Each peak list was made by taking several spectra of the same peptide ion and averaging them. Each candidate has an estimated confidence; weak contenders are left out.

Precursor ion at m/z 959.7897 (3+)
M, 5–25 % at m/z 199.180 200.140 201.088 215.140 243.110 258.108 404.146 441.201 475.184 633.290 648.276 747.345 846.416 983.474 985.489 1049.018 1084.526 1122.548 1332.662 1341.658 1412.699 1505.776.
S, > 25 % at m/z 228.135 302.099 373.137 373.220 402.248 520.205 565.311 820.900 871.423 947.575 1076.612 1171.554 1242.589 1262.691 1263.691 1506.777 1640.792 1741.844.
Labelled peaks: 201.088 -> internal-EA; 215.140 -> internal-IT; 258.108 -> internal-GEA; 302.099 -> b3+; 373.137 -> b4+; 373.220 -> y3+; 520.205 -> b5+; 633.290 -> b6+; 648.276 -> y5+; 747.345 -> y6+; 820.900 -> y15++; 846.416 -> y7+; 871.423 -> y16++; 983.474 -> y8+; 985.489 -> y18++; 1084.526 -> y9+; 1171.554 -> y10+; 1242.589 -> y11+; 1341.658 -> y12+; 1412.699 -> y13+; 1640.792 -> y15+; 1741.844 -> y16+
Proposed peptides:
1. DGEAFLFGAN(deam)ITPMAVASTHVVC(cam)DPTR (confidence 0.99)
Mods: deamidation on N10 and carbamidomethylation on C23; Formula: C125H193N33O41S2; Calculated monoisotopic mass: 2876.3473 Da; Bond coverage: 17 of 26; Order taken from the database: D1-E3, F7-A9, N10-I11, P13-M14, C23-D24, P25-R27

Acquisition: Organism: Escherichia coli. Tandem mass spectra were obtained by HCD.